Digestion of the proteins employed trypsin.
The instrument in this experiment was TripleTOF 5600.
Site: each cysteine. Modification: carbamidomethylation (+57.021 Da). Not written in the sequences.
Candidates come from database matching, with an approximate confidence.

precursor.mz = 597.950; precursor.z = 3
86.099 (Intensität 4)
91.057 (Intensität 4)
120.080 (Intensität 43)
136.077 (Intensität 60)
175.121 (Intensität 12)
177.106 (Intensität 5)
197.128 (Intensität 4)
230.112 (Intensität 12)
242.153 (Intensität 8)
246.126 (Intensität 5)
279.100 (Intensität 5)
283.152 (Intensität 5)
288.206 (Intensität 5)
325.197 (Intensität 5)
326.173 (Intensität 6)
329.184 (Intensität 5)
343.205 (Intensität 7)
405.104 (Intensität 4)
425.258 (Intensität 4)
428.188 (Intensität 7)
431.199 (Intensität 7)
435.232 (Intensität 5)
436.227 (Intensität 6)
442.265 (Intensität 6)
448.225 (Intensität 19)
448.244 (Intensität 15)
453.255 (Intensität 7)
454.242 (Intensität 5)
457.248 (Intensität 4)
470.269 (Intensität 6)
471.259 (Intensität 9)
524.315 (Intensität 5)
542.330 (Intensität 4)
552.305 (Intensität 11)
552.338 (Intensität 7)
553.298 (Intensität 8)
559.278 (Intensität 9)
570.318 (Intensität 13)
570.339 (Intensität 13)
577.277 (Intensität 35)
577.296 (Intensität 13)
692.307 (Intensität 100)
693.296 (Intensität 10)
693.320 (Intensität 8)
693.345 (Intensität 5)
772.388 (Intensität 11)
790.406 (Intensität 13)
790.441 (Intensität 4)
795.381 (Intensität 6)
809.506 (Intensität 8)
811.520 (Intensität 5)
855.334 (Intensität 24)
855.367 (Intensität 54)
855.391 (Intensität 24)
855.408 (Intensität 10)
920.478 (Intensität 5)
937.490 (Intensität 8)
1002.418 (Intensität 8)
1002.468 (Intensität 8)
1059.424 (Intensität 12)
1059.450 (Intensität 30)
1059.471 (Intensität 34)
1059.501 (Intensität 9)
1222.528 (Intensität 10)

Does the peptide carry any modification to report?
No, none to report.

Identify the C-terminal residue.
The residue is arginine (R).

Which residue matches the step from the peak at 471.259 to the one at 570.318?
The residue mass of valine (V) is 99.068, which matches the gap of 99.059.

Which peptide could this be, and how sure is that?
1. QITQVYGFYDECLR, 99%

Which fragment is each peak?
m/z 175.121: y1
m/z 288.206: y2
m/z 448.225: y3
m/z 577.277: y4
m/z 692.307: y5
m/z 855.367: y6
m/z 428.188: y6 2+
m/z 1002.418: y7
m/z 1059.450: y8
m/z 1222.528: y9
m/z 242.153: b2
m/z 471.259: b4
m/z 570.318: b5
m/z 790.406: b7
m/z 937.490: b8
m/z 431.199: y3-NH3
m/z 326.173: b3-NH3
m/z 552.305: b5-H2O
m/z 553.298: b5-NH3
m/z 772.388: b7-H2O
m/z 542.330: a5
m/z 230.112: int. TQ
m/z 279.100: int. YD
m/z 329.184: int. TQV
m/z 442.265: int. ITQV
m/z 86.099: imm(L/I)
m/z 120.080: imm(F)
m/z 136.077: imm(Y)

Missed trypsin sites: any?
There are none.

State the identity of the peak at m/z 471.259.
The peak at m/z 471.259 comes from b4, that is, the first 4 residues (QITQ), charge 1+.

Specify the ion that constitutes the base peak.
Peak m/z 692.307 -> y5: the last 5 residues (DECLR), charge 1+.